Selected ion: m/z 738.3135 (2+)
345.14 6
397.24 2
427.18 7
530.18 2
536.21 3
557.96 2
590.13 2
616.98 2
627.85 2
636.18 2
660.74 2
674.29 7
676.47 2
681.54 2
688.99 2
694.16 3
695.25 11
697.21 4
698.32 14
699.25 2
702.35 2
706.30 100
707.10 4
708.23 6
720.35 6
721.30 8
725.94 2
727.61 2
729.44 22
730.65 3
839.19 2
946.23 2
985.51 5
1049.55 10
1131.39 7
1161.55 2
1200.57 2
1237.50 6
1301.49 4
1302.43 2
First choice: [TMT6plex]-DGQPC[Carbamidomethyl]M[Oxidation]DHDR (prob. 0.98)
Mods: a TMT 6/10/11-plex tag on the N-terminus, carbamidomethylation on C5 and oxidation on M6
Share of listed intensity explained: 21%
Bond coverage: 3 of 9
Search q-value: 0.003
Fragment ions: y3 at 427.18 | y9 at 1131.39 | b1 at 345.14 | b7 at 1049.55 | b9 at 1301.49 | parent-H2O++ at 729.44 | b9 13C at 1302.43

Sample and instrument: In terms of species, the sample is from Homo sapiens. Sample conditions: fraction: 2. Peptides were generated by digestion with trypsin. The spectra come from Orbitrap Fusion Lumos, and fragmentation was by CID. Low-resolution MS/MS; allow 0.5 m/z on fragment masses.